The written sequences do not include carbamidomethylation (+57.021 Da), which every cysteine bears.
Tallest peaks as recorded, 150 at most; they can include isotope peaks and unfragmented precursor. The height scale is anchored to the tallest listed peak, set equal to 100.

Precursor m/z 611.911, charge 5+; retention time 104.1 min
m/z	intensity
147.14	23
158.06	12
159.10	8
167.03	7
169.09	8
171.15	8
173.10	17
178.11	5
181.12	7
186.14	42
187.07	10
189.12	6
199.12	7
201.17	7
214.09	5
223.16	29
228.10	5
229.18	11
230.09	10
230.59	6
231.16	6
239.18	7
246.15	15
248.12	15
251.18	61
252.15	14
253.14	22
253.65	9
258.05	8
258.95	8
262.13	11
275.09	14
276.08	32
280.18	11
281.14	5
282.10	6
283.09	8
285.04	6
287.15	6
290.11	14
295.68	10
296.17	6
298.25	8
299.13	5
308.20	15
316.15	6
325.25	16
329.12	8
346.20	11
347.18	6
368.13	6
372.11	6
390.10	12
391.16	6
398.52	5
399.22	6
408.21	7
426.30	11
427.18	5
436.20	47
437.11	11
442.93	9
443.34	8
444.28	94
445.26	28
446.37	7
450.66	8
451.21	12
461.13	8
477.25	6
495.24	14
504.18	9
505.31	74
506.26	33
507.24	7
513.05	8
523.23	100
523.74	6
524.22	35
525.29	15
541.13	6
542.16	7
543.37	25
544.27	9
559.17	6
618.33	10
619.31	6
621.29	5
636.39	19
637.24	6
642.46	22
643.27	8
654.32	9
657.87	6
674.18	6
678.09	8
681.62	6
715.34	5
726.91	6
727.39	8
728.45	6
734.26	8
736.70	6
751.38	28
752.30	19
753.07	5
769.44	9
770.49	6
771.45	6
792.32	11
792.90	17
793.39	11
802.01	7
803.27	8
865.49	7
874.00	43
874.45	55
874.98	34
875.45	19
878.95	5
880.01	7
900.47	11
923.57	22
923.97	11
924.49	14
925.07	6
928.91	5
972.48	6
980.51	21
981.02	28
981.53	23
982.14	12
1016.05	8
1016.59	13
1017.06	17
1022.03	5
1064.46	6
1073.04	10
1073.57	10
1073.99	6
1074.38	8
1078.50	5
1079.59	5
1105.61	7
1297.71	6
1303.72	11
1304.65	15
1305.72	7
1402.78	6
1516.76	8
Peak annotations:
y1	147.14
a2	223.16
y2-NH3	229.18
y2	246.15
b2	251.18
b5++	262.13
a3	280.18
b3	308.20
y4-H2O	426.30
b4	436.20
b4 iso1	437.11
y8++	442.93
y4	444.28
y4 iso1	445.26
b5-H2O	505.31
b5-H2O iso1	506.26
b5	523.23
y5	543.37
y5 iso1	544.27
b6-H2O	618.33
b6	636.39
b6 iso1	637.24
y6	642.46
y6 iso1	643.27
y16+++	654.32
y12++	726.91
b7	751.38
y13++	792.32
y14++	874.00
y15++	923.57
b16++	928.91
y16++	981.02
y17++	1016.05
b17++	1022.03
y18++	1073.04
b10-H2O	1078.50
Plausible peptides:
#1 HLGQSLDCNANVYMRPWENKVVPTVK - confident
PTMs: only the fixed ones
Elemental formula: C134H211N39O39S2
Matched intensity: 43%
Bonds covered: 21 of 25
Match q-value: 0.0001
Protein's organism: Mus musculus
Precursor neutral mass: 3054.519 Da

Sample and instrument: Material from Mus musculus was analysed. The enzyme used for digestion was trypsin. MS2 resolution: low (0.5 m/z tolerance).